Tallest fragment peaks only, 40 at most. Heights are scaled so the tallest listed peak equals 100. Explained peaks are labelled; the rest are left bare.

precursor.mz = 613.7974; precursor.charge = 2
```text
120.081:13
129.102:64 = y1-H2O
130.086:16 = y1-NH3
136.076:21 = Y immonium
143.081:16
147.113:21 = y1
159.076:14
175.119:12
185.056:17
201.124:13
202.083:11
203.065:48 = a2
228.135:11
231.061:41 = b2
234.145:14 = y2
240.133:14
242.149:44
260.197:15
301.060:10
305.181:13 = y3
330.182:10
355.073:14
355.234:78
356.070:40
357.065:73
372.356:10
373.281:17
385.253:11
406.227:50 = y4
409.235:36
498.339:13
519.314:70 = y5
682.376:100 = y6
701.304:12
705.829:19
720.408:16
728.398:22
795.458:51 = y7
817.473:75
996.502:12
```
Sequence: DDSNLYLTASK
Confidence: 99%
PTMs: none
Molecular formula: C52H83N13O21
Theoretical neutral mass: 1225.5826 Da
Matched intensity: 44%
Bonds covered: 8 of 10
Organism: Homo sapiens
Neutral mass: 1225.580 Da
Order not fixed by the main ion series: S3-N4

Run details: The sample is from Homo sapiens. How were the ions fragmented? By HCD.